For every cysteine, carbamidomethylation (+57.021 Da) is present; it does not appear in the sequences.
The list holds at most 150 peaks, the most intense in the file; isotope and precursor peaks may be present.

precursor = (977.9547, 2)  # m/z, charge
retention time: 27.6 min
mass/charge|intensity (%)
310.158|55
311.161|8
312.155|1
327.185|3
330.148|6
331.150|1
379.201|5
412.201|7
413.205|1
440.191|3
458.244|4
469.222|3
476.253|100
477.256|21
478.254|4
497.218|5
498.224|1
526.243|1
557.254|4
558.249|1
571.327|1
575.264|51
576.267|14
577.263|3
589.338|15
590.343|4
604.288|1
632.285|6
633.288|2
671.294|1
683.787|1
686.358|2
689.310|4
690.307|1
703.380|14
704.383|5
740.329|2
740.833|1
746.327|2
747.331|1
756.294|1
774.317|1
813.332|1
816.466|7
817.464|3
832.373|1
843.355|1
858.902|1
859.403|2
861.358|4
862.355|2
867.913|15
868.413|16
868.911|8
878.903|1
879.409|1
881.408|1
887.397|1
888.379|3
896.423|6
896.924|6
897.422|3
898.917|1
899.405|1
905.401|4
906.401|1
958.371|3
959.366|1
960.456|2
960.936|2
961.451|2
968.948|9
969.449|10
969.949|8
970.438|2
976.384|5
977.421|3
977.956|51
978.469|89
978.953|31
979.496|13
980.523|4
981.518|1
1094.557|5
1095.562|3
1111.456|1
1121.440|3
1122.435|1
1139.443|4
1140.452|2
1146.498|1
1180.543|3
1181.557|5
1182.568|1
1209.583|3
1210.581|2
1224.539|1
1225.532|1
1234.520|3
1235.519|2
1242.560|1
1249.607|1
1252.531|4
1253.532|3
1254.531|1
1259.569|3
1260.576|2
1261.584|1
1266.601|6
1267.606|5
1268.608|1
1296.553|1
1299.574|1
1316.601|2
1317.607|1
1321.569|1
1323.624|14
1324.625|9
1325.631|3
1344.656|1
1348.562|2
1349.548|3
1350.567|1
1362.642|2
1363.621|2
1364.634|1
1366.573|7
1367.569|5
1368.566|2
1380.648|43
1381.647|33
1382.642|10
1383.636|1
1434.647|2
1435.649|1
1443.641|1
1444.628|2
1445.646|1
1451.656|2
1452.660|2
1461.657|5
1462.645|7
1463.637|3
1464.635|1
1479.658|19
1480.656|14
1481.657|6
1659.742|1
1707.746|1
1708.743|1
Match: YGK(bio)GGGDDYLNLPMTK
Probability: 90%
Intensity explained: 69%; Bonds covered: 13 of 15; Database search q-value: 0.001; Protein match: Methylenetetrahydrofolate--tRNA-(uracil-5-)-methyltransferase TrmFO (trmFO, Q9S449); Location: 184-199; Precursor neutral mass: 1953.895 Da; Residues whose order the peaks leave open: D8-Y9, T15-K16
Fragment assignments:
379.201,y(3)
476.253,y(4)
589.338,y(5)
703.380,y(6)
816.466,y(7)
1094.557,y(9)
1209.583,y(10)
1266.601,y(11)
1323.624,y(12)
1380.648,y(13)
867.913,y(14)^2
896.423,y(15)^2
575.264,b(3)
632.285,b(4)
689.310,b(5)
746.327,b(6)
861.358,b(7)
1139.443,b(9)
1252.531,b(10)
1366.573,b(11)
683.787,b(11)^2
1479.658,b(12)
740.329,b(12)^2
1707.746,b(14)
458.244,y(4)-18
571.327,y(5)-18
686.358,y(6)-17
1362.642,y(13)-18
1363.621,y(13)-17
858.902,y(14)-18^2
859.403,y(14)-17^2
557.254,b(3)-18
671.294,b(5)-18
958.371,b(8)-18
1121.440,b(9)-18
1234.520,b(10)-18
1348.562,b(11)-18
1349.548,b(11)-17
1461.657,b(12)-18
604.288,a(4)
1111.456,a(9)
1224.539,a(10)
1451.656,a(12)
968.948,prec-18^2
977.956,prec^2
330.148,internal PMT
412.201,internal GK(bio)
469.222,internal GK(bio)G
526.243,internal GK(bio)GG
331.150,internal PMT M+1
413.205,internal GK(bio) M+1
477.256,y(4) M+1
576.267,b(3) M+1
590.343,y(5) M+1
633.288,b(4) M+1
704.383,y(6) M+1
740.833,b(12)^2 M+1
747.331,b(6) M+1
817.464,y(7) M+1
862.355,b(7) M+1
868.413,y(14)^2 M+1
868.911,y(14)^2 M+2
896.924,y(15)^2 M+1
897.422,y(15)^2 M+2
959.366,b(8)-18 M+1
969.449,prec-18^2 M+1
969.949,prec-18^2 M+2
1095.562,y(9) M+1
1122.435,b(9)-18 M+1
1140.452,b(9) M+1
1210.581,y(10) M+1
1225.532,a(10) M+1
1235.519,b(10)-18 M+1
1253.532,b(10) M+1
1254.531,b(10) M+2
1267.606,y(11) M+1
1268.608,y(11) M+2
1324.625,y(12) M+1
1325.631,y(12) M+2
1364.634,y(13)-17 M+1
1367.569,b(11) M+1
1368.566,b(11) M+2
1381.647,y(13) M+1
1382.642,y(13) M+2
1383.636,y(13) M+3
1452.660,a(12) M+1
1480.656,b(12) M+1
1481.657,b(12) M+2
1708.743,b(14) M+1

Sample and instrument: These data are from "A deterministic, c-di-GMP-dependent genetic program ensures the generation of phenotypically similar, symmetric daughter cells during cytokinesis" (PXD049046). The sample was prepared from Myxococcus xanthus. Cells with biotin 100 µM and cephalexin 35 µg/ml for 4 h; RIPA lysis, streptavidin bead enrichment, on-bead trypsin digest, C18 desalting; nanoLC C18 40 min gradient, Orbitrap Exploris 480, data-dependent acquisition. Sample details: material: cells; treatment: biotin 100 µM and cephalexin 35 µg/ml; time: 4 h; medium: 1% CTT liquid medium; extract: streptavidin enrichment of biotinylated proteins, on-bead tryptic digest. Enzymatic digestion was performed using trypsin. The instrument was Orbitrap Exploris 480, and the fragmentation method was HCD.